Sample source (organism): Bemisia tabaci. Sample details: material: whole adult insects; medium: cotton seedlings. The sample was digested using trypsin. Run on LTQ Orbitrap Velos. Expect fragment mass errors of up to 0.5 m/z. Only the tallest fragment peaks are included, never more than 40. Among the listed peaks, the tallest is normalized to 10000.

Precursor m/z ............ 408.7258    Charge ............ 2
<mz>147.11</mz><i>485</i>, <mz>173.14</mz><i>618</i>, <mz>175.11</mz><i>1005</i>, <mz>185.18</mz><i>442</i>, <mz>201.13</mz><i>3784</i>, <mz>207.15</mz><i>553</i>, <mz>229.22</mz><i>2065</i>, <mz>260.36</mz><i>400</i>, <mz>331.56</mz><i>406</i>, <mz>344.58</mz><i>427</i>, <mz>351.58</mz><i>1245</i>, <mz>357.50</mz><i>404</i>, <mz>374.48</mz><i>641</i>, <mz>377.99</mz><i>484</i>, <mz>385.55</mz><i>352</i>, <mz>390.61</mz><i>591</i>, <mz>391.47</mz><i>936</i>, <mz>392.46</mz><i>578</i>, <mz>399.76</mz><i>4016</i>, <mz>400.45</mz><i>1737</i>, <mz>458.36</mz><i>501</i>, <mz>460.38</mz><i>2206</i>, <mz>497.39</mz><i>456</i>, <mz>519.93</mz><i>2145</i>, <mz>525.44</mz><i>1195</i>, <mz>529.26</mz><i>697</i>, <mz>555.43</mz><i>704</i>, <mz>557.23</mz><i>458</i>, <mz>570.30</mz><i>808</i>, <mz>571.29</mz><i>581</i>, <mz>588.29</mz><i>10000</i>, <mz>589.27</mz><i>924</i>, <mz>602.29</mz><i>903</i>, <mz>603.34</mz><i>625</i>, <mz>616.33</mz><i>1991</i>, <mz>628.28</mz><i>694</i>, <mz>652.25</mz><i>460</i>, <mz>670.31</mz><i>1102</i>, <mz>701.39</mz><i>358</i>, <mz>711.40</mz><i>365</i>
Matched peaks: y1 = 147.11; y2 = 260.36; y4 = 460.38; y5 = 588.29; y6 = 701.39; y6^2 = 351.58; b2 = 229.22; b5 = 557.23; b6 = 670.31; y5-18 = 570.30; b6-18 = 652.25; a2 = 201.13; a5 = 529.26; parent-18^2 = 399.76; y5+i = 589.27
Putative peptide: DLQEALK
Confidence: 98%
Calculated monoisotopic mass: 815.4389 Da
Precursor error: -2.2 ppm
Matched intensity: 60%
Measured neutral mass: 815.437 Da
Residues the ladder does not order: E4-A5